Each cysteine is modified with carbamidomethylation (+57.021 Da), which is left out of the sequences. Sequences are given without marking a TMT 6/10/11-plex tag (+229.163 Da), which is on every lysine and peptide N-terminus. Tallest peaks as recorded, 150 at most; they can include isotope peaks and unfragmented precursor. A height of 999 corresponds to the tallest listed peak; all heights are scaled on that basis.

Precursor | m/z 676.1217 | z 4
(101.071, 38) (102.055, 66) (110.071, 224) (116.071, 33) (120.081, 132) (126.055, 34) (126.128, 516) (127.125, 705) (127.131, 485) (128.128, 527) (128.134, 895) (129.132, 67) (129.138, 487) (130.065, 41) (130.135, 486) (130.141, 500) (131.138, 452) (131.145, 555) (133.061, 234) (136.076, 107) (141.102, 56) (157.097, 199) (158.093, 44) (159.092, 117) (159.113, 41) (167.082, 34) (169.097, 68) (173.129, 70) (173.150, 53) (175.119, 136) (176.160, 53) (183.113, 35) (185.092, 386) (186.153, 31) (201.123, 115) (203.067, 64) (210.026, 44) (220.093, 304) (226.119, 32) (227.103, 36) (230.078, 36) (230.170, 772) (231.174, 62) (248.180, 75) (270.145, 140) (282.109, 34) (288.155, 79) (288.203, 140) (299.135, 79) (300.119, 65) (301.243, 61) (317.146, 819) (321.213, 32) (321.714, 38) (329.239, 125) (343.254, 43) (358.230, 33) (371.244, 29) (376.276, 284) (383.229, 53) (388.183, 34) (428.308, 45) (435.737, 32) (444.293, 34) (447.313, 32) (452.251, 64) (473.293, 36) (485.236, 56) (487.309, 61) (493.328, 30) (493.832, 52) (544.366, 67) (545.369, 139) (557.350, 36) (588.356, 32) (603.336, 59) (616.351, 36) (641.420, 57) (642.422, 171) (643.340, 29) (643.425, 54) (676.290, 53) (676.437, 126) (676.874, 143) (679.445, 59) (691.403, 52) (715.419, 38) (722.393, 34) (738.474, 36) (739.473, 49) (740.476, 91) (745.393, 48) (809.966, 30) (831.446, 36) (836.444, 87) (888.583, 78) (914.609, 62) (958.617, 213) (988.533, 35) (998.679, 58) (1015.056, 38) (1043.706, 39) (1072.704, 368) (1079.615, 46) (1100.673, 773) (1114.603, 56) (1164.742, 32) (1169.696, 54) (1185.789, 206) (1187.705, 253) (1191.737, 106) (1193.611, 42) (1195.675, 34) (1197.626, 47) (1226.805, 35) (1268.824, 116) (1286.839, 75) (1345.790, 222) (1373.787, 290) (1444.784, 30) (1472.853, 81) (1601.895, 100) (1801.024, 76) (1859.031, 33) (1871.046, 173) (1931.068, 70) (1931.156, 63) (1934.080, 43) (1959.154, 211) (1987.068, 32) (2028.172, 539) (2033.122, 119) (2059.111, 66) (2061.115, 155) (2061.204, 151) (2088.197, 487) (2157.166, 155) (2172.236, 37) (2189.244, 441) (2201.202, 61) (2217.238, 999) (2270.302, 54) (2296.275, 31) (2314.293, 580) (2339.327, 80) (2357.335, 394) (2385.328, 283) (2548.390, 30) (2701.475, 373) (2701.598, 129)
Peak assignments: 133.061 y1 +N, 220.093 y2 +S, 317.146 y3 +P, 388.183 y4 +A, 485.236 y5 +P, 329.239 b1 +V, 428.308 b2 +V, 557.350 b3 +E, 914.609 b4 +K, 493.328 b5^2 +A, 1100.673 b6 +D, 1187.705 b7 +S, 1373.787 b8 +W, 1472.853 b9 +V, 1601.895 b10 +E, 1959.154 b11 +K, 2088.197 b12 +E, 2217.238 b13 +E, 2314.293 b14 +P, 2385.328 b15 +A, 203.067 y2-NH3, 299.135 y3-H2O, 300.119 y3-NH3, 1169.696 b7-H2O, 2296.275 b14-H2O, 301.243 a1, 1345.790 a8, 1931.156 a11, 2189.244 a13, 2357.335 a15, 2701.475 p, 616.351 internal EKE, 715.419 internal VEKE, 745.393 internal EKEE, 102.055 immonium E, 159.092 immonium W, 230.170 tag ion, 126.128 reporter, 127.125 reporter, 127.131 reporter, 128.128 reporter, 128.134 reporter, 129.132 reporter, 129.138 reporter, 130.135 reporter, 130.141 reporter, 131.138 reporter, 131.145 reporter, 231.174 tag ion M+1
Leading candidate: VVEKADSWVEKEEPAPSN (confidence 0.99)
Modifications: only the fixed ones | Elemental formula: C112[13C]12H196N25[15N]3O38 | Matched intensity: 63% | Backbone bonds with an ion: 17 of 17 | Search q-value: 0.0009 | Taxon: Homo sapiens | Order not fixed by the main ion series: none

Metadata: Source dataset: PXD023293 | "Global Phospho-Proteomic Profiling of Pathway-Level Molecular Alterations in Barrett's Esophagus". The sample was obtained from Homo sapiens. Recorded for this sample: material: esophageal biopsy; multiplexed: Barrett's esophagus, paired adjacent normal and non-Barrett's control biopsies. Proteins were subjected to digestion with trypsin. Acquisition instrument: Q Exactive HF-X. The peak lists were processed by MaxQuant, which moves fragments of known charge to their 1+ m/z.